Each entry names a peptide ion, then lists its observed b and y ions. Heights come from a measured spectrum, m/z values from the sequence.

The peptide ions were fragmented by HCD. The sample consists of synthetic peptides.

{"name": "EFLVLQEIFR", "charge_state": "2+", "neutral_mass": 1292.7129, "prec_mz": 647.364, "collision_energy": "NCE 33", "mz": [175.119,277.118,322.187,346.690,390.202,403.232,435.271,489.271,564.314,692.373,805.457,904.525,1017.609], "i": [16,100,18,2,44,5,14,6,22,42,83,42,23], "ann": ["y1","b2","y2","y5++","b3","y6++","y3","b4","y4","y5","y6","y7","y8"]}

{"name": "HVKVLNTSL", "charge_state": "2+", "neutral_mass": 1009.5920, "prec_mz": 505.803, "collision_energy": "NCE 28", "mz": [110.071,132.102,219.134,237.135,320.182,346.216,365.230,387.740,396.740,434.225,440.256,464.298,547.309,577.382,691.425,774.472,792.473,873.540,879.505], "i": [69,34,97,91,22,9,28,100,59,6,94,22,6,41,53,75,38,34,12], "ann": ["imm H","y1","y2","b2","y3","b6++","b3","y7++","b7++","y4","b8++","b4","y5","b5","b6","y7","b7","y8","b8"]}

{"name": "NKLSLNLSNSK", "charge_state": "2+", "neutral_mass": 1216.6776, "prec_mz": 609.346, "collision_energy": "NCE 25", "mz": [243.145,356.229,435.220,552.325,662.347,775.431,862.463,975.547], "i": [45,45,9,18,18,18,100,100], "ann": ["b2","b3","y4","y10++","y6","y7","y8","y9"]}

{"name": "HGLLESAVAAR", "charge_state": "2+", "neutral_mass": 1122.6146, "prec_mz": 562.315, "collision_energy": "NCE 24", "mz": [175.119,195.088,246.156,308.172,317.193,416.262,421.256,487.299,493.785,550.298,574.331,637.330,703.373,708.367,807.436,816.457,878.473,929.541,949.510,986.563], "i": [10,77,3,64,7,8,38,7,4,32,41,4,60,4,6,80,4,69,6,100], "ann": ["y1","b2","y2","b3","y3","y4","b4","y5","y10++","b5","y6","b6","y7","b7","b8","y8","b9","y9","b10","y10"]}

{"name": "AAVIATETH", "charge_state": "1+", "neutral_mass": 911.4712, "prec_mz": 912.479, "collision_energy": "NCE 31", "mz": [156.077,242.150,257.124,355.234,386.167,426.271,487.215,527.319,558.252,656.361,671.336,757.409,770.404], "i": [81,100,92,57,39,38,76,15,73,16,31,15,9], "ann": ["y1","b3","y2","b4","y3","b5","y4","b6","y5","b7","y6","b8","y7"]}

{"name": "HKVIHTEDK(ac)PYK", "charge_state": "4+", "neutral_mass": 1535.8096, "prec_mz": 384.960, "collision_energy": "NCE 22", "mz": [147.113,204.118,266.161,289.171,308.190,310.176,358.714,377.537,407.229,423.235,478.314,480.749,565.801,615.373], "i": [20,32,4,4,4,33,4,7,100,15,3,52,35,4], "ann": ["y1","y3++","b2","y4++","b5++","y2","b6++","b9+++","y3","b7++","b4","b8++","b9++","b5"]}

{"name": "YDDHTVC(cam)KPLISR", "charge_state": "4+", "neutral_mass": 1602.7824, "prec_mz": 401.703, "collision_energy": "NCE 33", "mz": [175.119,262.151,279.098,293.190,357.237,375.235,404.229,437.252,442.571,480.914,486.787,488.319,537.310,585.372,713.467,873.497], "i": [14,16,1,29,3,40,4,5,1,6,2,33,4,100,5,4], "ann": ["y1","y2","b2","y5++","y6++","y3","y10+++","y7++","y11+++","y12+++","y8++","y4","y9++","y5","y6","y7"]}

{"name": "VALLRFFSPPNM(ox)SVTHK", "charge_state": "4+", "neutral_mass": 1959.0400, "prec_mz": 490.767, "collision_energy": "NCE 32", "mz": [147.113,171.113,284.172,284.197,359.681,385.219,416.703,465.229,467.779,484.288,513.755,516.305,557.271,564.832,571.320,597.319,620.998,621.853,700.450,718.355,782.390,832.398,838.932,929.451,934.551,1026.504,1113.536], "i": [12,45,13,2,4,21,1,17,5,10,100,4,5,2,33,12,12,1,2,18,5,24,7,53,10,8,1], "ann": ["y1","b2","y2","b3","y6++","y3","y7++","y8++","b8++","y4","y9++","b9++","y10++","b10++","y5","y15+++","y16+++","b11++","b6","y6","y13++","y7","y14++","y8","b8","y9","y10"]}

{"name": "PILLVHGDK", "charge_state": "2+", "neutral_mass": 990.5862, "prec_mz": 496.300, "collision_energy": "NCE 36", "mz": [147.113,211.144,262.140,319.161,324.228,437.312,456.220,555.289,668.373,781.457,894.541], "i": [20,65,3,29,25,10,100,39,39,81,25], "ann": ["y1","b2","y2","y3","b3","b4","y4","y5","y6","y7","y8"]}

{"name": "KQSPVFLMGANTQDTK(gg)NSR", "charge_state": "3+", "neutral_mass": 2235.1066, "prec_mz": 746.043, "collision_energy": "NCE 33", "mz": [175.119,257.161,262.151,344.193,376.194,400.737,494.768,532.260,540.314,589.281,618.332,687.382,718.831,719.379,800.466,834.406,931.507,962.465,988.528,1059.566,1063.513,1173.609,1177.556,1248.593,1305.614,1436.655], "i": [16,12,16,35,25,9,5,10,25,4,19,54,5,61,57,100,18,60,22,27,42,16,38,13,40,16], "ann": ["y1","b2","y2","b3","y3","b7++","b9++","y8++","b5","y9++","y4","b6","y12++","y5","b7","y6","b8","y7","b9","b10","y8","b11","y9","y10","y11","y12"]}

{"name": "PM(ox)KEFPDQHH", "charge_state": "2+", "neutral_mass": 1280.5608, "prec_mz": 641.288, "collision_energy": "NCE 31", "mz": [156.077,245.095,293.136,373.190,421.194,502.233,519.244,563.753,592.761,633.274,649.301,780.342,861.381,909.385,1037.480,1126.499], "i": [100,68,19,17,17,13,12,12,20,72,13,43,13,17,47,22], "ann": ["y1","b2","y2","b3","y3","b4","y8++","b9++","y9++","y5","b5","y6","b7","y7","y8","b9"]}

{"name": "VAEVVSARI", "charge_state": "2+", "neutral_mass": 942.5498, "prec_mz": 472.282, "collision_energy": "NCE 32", "mz": [132.102,171.113,273.174,288.203,300.155,359.240,399.224,446.272,545.341,644.409,773.452,844.489], "i": [2,67,3,3,50,10,8,67,100,69,91,53], "ann": ["y1","b2","y5++","y2","b3","y3","b4","y4","y5","y6","y7","y8"]}